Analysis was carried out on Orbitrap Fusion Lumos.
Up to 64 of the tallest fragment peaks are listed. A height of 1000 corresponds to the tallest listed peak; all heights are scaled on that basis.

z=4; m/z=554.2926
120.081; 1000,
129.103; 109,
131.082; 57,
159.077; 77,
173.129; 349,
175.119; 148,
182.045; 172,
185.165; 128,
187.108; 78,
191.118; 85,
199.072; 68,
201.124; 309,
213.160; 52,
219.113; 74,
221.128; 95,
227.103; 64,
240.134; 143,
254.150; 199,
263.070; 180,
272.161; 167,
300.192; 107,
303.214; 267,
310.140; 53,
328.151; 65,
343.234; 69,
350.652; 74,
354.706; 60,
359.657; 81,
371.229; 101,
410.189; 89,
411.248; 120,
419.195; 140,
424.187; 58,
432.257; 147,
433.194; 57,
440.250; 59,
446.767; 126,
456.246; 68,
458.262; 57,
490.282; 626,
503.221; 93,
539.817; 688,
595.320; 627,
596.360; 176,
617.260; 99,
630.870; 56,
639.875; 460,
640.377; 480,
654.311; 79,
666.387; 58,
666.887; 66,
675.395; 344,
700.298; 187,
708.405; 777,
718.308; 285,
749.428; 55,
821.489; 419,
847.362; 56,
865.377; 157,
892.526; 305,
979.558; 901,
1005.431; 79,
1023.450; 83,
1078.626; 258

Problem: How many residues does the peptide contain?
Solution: Its length is 19 residues.

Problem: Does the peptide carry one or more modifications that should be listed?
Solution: The answer is yes: oxidation on M2.

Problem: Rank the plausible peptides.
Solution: DM[Oxidation]KPETFASLVSAILYEKR 99%

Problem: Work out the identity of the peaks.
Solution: 120.081 = imm. F, 131.082 = int AS-28, 159.077 = int AS, 173.129 = int SL-28, 175.119 = y(1), 185.165 = int LV-28, 187.108 = int VS, 191.118 = int FA-28, 199.072 = b(2)-64, 201.124 = int SL, 213.160 = int LV, 219.113 = int FA, 227.103 = int PE, 254.150 = int ASL-18, 263.070 = b(2), 272.161 = int ASL, 300.192 = int SLV, 303.214 = y(2), 310.140 = int PET-18, 328.151 = int PET, 350.652 = b(6)-18(2+), 354.706 = y(5)(2+), 359.657 = b(6)(2+), 371.229 = int ASLV, 411.248 = y(6)(2+), 424.187 = b(7)-18(2+), 432.257 = y(3), 433.194 = b(7)(2+), 446.767 = y(7)(2+), 456.246 = int KPET, 490.282 = y(8)(2+), 503.221 = b(9)-18(2+), 539.817 = y(9)(2+), 595.320 = y(4), 596.360 = y(10)(2+), 617.260 = b(5), 630.870 = y(11)-18(2+), 639.875 = y(11)(2+), 640.377 = y(11)(2+) M+1, 654.311 = b(6)-64, 666.387 = y(12)-18(2+), 666.887 = y(12)-17(2+), 675.395 = y(12)(2+), 700.298 = b(6)-18, 708.405 = y(5), 718.308 = b(6), 821.489 = y(6), 847.362 = b(7)-18, 865.377 = b(7), 892.526 = y(7), 979.558 = y(8), 1005.431 = b(9)-18, 1023.450 = b(9), 1078.626 = y(9)

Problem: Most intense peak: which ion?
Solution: m/z 120.081 is imm. F: the immonium ion of phenylalanine.